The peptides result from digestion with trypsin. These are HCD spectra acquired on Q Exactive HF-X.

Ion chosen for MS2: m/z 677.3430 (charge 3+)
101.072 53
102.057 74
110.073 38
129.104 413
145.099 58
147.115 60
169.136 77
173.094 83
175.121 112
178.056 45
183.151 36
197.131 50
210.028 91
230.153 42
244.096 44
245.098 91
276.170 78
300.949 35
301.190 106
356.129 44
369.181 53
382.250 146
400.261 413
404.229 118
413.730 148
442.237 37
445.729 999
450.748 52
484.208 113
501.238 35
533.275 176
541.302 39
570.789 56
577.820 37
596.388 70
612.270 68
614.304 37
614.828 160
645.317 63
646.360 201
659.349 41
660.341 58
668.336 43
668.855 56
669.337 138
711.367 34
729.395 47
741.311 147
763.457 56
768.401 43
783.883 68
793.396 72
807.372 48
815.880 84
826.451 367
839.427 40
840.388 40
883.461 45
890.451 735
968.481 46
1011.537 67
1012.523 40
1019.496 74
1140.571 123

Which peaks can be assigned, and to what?
101.072,Imm-Q
102.057,Imm-E
145.099,a2
169.136,internal VP-CO
173.094,b2
175.121,y1
197.131,internal VP
230.153,internal TK
244.096,internal DQ
245.098,internal PM(ox)
276.170,y2
301.190,b3
369.181,internal PVGD
382.250,b4-H2O
400.261,b4
404.229,y3
413.730,y7-CH4SO 2+
442.237,b9 2+
445.729,y7 2+
484.208,internal PVGDD
533.275,y4
570.789,b11 2+
596.388,b6
612.270,internal PVGDDQ
646.360,y5
729.395,y6-CH4SO
783.883,y14-CH4SO 2+
793.396,y6
807.372,y14-NH3 2+
815.880,y14 2+
826.451,y7-CH4SO
883.461,b9
890.451,y7
1019.496,y8
1140.571,b11

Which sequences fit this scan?
ATKVPVGDDQEPM(ox)LEQTR (confidence 0.99)

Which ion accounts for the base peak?
m/z 445.729 is labelled y7 2+, which refers to the last 7 residues (PMLEQTR), charge 2+.